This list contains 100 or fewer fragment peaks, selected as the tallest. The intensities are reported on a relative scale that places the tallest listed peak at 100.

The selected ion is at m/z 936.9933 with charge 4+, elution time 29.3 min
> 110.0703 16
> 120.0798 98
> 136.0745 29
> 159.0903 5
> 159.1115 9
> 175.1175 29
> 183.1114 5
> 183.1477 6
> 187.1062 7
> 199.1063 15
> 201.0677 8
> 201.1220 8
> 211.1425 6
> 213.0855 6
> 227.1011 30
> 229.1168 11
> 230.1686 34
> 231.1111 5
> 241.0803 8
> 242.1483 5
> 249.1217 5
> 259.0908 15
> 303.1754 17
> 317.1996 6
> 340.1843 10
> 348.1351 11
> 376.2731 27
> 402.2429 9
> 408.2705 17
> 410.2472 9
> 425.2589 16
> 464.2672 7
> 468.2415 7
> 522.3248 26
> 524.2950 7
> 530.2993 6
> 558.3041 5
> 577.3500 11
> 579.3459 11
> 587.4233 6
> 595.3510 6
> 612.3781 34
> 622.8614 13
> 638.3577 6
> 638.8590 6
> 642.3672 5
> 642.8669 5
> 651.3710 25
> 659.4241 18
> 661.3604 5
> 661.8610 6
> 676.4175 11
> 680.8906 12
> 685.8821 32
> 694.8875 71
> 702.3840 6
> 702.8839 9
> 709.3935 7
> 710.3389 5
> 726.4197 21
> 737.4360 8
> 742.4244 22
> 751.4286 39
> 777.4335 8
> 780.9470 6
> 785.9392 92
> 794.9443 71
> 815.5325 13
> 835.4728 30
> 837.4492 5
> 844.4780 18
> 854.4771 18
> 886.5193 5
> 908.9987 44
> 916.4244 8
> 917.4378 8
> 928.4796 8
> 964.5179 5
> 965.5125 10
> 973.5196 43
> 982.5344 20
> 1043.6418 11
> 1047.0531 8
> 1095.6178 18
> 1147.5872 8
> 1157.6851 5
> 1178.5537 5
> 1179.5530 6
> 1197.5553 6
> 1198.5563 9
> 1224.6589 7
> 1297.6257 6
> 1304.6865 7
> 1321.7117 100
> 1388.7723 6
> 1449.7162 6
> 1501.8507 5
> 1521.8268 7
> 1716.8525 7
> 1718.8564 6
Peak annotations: 120.08 is F immonium, 159.11 is internal SV-CO, 175.12 is y(1), 183.11 is internal SL-H2O, 183.15 is internal LP-CO, 187.11 is internal SV, 199.11 is internal PE-CO, 201.12 is internal SL, 211.14 is internal LP, 227.10 is internal PE, 229.12 is internal LD, 230.17 is intact tag, 241.08 is internal EE-H2O, 242.15 is internal LQ, 259.09 is internal EE, 303.18 is y(2), 340.18 is internal LPE, 402.24 is y(3), 408.27 is b(3)^2, 468.24 is internal PELQ, 522.32 is b(5)^2, 579.35 is b(6)^2, 587.42 is b(1), 595.35 is y(5)-NH3, 612.38 is y(5), 622.86 is b(7)^2, 642.37 is b(8)-H2O^2, 642.87 is b(8)-H2O^2 isotope, 651.37 is b(8)^2, 661.36 is y(11)^2, 661.86 is y(11)^2 isotope, 685.88 is b(9)-H2O^2, 694.89 is b(9)^2, 709.39 is y(6)-NH3, 710.34 is internal PELQQN, 726.42 is y(6), 742.42 is b(10)-H2O^2, 751.43 is b(10)^2, 785.94 is b(11)-H2O^2, 794.94 is b(11)^2, 815.53 is b(3), 835.47 is b(12)-H2O^2, 837.45 is y(7)-NH3, 844.48 is b(12)^2, 854.48 is y(7), 909.00 is b(13)^2, 964.52 is b(14)-H2O^2, 965.51 is y(8)-NH3, 973.52 is b(14)^2, 982.53 is y(8), 1043.64 is b(5), 1047.05 is b(15)^2, 1095.62 is y(9), 1157.69 is b(6), 1224.66 is y(10), 1304.69 is y(11)-NH3, 1321.71 is y(11), 1388.77 is b(9), 1501.85 is b(10), 1521.83 is y(13)
ID: [+229.1629]-K[+229.1629]LDLDNSGSLSVEEFMSLPELQQNPLVQR
Match confidence: 99%
Also possible: none in contention
PTMs: a TMT 6/10/11-plex tag on the N-terminus and a TMT 6/10/11-plex tag on K1
Formula: C158[13C]8H272N40[15N]2O53S
Precursor mass error: -9.8 ppm
Bond coverage: 24 of 28
Neutral mass: 3743.944 Da
Residues the ladder does not order: L2-D3, L4-D5, S17-L18, P25-L26

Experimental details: The protease here was trypsin. MS2 fragmentation method: HCD.